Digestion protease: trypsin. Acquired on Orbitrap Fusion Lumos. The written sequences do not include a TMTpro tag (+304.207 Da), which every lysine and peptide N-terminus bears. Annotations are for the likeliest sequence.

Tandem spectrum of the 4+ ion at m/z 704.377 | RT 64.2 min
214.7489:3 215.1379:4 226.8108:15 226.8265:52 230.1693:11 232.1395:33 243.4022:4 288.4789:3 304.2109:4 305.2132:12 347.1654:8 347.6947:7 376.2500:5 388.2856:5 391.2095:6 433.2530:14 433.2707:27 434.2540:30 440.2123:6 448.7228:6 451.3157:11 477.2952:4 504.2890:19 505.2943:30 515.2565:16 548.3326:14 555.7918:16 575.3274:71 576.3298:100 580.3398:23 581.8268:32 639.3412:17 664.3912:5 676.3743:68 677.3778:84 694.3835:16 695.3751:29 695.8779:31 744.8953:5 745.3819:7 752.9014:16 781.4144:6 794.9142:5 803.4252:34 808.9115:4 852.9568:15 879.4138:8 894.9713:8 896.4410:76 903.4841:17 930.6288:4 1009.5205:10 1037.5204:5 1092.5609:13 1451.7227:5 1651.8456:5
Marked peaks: 232.1395 is y2 | 347.1654 is y3 | 515.2565 is y5 | 581.8268 is y9 2+ | 639.3412 is y10 2+ | 695.8779 is y11 2+ | 752.9014 is y12 2+ | 803.4252 is y13 2+ | 852.9568 is y14 2+ | 903.4841 is y15 2+ | 433.2707 is b1 | 580.3398 is b2 | 694.3835 is b3 | 781.4144 is b4 | 896.4410 is b5 | 1009.5205 is b6 | 794.9142 is y13-NH3 2+ | 894.9713 is y15-NH3 2+ | 676.3743 is b3-H2O | 879.4138 is b5-NH3 | 1092.5609 is b7-H2O | 215.1379 is internal IT | 305.2132 is tag ion
Call: QFNSDITVTNLDGTGKPAN[Deamidated]GR (0.99)
Modifications: deamidation on N19; Formula: C108[13C]14H198N30[15N]4O41; Monoisotopic mass: 2813.4805 Da; Matched intensity: 46%; Backbone bonds with an ion: 15 of 20; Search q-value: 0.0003